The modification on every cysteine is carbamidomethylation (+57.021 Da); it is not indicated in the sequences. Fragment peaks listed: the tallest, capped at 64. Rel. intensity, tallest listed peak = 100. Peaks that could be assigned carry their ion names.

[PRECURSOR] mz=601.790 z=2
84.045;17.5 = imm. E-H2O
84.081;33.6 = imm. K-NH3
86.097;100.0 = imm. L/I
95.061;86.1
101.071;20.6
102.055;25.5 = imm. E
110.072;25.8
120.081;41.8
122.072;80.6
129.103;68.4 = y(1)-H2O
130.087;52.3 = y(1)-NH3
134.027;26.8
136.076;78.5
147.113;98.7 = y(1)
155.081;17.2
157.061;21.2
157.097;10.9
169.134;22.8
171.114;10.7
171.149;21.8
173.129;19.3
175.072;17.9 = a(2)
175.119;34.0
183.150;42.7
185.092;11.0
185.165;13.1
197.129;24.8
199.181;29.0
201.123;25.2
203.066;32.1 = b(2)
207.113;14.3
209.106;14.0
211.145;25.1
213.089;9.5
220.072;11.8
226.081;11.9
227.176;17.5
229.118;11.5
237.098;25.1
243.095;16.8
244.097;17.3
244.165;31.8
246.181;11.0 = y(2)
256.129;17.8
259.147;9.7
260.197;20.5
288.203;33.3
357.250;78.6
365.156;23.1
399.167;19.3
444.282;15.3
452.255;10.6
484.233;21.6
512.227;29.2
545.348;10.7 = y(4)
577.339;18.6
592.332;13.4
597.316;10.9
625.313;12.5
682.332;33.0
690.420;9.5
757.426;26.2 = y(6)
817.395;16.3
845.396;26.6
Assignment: SDENPDWIVK, 0.99
Mods: none
Chemical formula: C53H79N13O19
Calculated mass: 1201.5615 Da
Explained intensity: 28%
Cleavages seen: 5 of 9
Order not shown by the fragments: S1-D2, E3-N4, P5-D6, W7-I8

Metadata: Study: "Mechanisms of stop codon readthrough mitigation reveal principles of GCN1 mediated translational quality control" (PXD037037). The study's record names Caenorhabditis elegans and Homo sapiens. The proteins had been digested by trypsin. Acquisition details: instrument Q Exactive HF, fragmentation HCD.